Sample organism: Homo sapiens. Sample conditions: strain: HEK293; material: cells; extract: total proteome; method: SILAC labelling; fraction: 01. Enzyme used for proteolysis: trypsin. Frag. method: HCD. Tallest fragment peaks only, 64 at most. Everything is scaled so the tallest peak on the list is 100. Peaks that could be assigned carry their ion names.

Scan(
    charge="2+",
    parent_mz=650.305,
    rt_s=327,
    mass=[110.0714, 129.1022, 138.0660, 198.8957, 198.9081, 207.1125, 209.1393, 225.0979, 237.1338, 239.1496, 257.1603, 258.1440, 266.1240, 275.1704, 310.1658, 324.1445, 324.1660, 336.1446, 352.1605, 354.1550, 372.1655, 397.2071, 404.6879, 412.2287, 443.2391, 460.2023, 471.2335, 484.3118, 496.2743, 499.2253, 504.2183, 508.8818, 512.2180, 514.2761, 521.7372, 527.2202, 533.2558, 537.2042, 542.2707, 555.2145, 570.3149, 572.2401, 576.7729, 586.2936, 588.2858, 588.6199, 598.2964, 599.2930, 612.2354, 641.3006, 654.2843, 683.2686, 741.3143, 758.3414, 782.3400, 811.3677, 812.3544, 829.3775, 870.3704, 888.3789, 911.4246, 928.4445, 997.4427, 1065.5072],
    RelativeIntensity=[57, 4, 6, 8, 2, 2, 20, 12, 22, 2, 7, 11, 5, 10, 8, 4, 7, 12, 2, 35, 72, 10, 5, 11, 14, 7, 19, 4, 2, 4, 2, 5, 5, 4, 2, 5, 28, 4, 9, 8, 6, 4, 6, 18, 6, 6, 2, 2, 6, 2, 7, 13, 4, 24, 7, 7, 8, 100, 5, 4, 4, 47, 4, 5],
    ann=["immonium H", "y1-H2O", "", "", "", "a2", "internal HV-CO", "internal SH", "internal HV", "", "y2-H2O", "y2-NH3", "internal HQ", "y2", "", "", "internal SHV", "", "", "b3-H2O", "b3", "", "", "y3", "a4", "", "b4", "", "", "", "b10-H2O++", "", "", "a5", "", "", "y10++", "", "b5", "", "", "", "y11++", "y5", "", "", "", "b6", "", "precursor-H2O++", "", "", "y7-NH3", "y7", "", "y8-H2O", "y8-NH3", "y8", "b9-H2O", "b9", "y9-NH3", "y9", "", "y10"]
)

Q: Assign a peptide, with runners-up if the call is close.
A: FSHVAGDSSHQK, probability 99%

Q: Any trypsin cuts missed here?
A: Zero missed sites.

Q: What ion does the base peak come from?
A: The peak at m/z 829.3775 is the ion y8, which here means the last 8 residues (AGDSSHQK), charge 1+.

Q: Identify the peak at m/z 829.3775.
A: The annotation at m/z 829.3775 is y8, which stands for the last 8 residues (AGDSSHQK), charge 1+.